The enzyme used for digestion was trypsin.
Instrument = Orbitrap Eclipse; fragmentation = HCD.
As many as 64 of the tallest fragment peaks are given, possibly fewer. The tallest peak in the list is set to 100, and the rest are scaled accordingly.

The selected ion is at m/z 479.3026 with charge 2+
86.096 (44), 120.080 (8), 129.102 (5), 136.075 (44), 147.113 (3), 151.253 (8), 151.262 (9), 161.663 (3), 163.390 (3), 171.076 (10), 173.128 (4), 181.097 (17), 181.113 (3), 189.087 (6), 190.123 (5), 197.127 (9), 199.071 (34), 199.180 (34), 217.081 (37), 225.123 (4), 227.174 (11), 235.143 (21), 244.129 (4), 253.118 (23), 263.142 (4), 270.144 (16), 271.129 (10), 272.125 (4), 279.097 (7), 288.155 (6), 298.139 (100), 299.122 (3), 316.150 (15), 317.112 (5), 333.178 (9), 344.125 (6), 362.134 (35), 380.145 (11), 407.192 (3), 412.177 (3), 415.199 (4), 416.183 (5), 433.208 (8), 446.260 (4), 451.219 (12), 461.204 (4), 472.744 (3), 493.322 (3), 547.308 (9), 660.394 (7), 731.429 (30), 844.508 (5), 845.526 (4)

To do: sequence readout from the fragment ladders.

Precursor: m/z 479.3026; charge: 2+; neutral mass: 956.591 Da.

The y ladder begins at 19.018 (water plus a proton) and is read from the C-terminus:
y1 147.113: +128.095 = K
y? 333.178: +186.065 = perhaps W, or A + D, or E + G (order unknown)
y? 446.260: +113.082 = L/I
y? 547.308: +101.048 = T
y? 660.394: +113.086 = L/I
y? 731.429: +71.035 = A
y? 844.508: +113.079 = L/I
Subtracting the last y ion from MH+: 113.09 = L/I

Putting the steps together: LLALTL<gap 186.065>K. This is not a full sequence. L = Leu or Ile.

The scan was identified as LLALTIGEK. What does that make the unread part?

186.065 Da is GE, whose residues add up to 186.064.
The peptide's calculated mass is 956.591 Da.

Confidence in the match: secure, 99%
Marked peaks:
  147.113 y1
  333.178 y3
  446.260 y4
  547.308 y5
  660.394 y6
  731.429 y7
  844.508 y8
  227.174 b2
  129.102 y1-H2O
  316.150 y3-NH3
  199.180 a2
  86.096 imm(L/I)